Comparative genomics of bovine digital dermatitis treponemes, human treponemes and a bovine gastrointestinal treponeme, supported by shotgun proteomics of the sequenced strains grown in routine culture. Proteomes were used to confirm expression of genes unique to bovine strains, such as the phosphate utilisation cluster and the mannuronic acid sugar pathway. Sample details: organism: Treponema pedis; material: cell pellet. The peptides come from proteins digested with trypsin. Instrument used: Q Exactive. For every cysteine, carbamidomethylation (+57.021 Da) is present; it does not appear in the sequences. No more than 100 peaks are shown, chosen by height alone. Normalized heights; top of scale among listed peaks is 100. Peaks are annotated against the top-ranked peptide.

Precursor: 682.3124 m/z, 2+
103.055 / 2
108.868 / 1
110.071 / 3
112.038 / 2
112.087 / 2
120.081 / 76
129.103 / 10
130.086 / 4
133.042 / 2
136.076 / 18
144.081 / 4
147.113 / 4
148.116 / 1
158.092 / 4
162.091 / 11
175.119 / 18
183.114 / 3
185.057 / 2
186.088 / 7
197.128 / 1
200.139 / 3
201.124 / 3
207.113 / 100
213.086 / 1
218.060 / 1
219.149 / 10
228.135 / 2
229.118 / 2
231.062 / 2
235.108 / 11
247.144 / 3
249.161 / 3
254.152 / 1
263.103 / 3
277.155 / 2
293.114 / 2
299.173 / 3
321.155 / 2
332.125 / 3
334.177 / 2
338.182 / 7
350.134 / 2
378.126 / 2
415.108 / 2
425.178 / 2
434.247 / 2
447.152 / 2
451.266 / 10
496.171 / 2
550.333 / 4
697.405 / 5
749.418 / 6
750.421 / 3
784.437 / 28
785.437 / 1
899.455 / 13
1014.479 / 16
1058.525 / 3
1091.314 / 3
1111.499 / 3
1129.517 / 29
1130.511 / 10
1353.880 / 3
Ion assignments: y1 at 175.12 | y2 at 338.18 | y3 at 451.27 | y4 at 550.33 | y5 at 697.41 | y6 at 784.44 | y7 at 899.46 | y8 at 1014.48 | y9 at 1129.52 | b2 at 235.11 | b3 at 350.13 | y1-NH3 at 158.09 | y2-NH3 at 321.16 | y9-H2O at 1111.50 | b3-H2O at 332.13 | b4-H2O at 447.15 | a2 at 207.11 | internal-FV-CO at 219.15 | internal-DD at 231.06 | internal-FV at 247.14 | internal-LY-CO at 249.16 | internal-FD at 263.10 | internal-LY at 277.16 | internal-SFV at 334.18 | internal-FDD at 378.13 | imm R-NH3 at 112.09 | imm F at 120.08 | imm Y at 136.08 | y6 isotope at 785.44 | y9 isotope at 1130.51
Best candidate: SFDDDSFVLYR
Match confidence: 99%
PTMs: none; Theoretical neutral mass: 1362.6092 Da; Mass error: +0.8 ppm; Matched intensity: 79%; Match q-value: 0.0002; From protein: diguanylate cyclase (TPE_2288, S5ZQ38); Protein positions: 79-89; Precursor neutral mass: 1362.610 Da; Order not fixed by the main ion series: S1-F2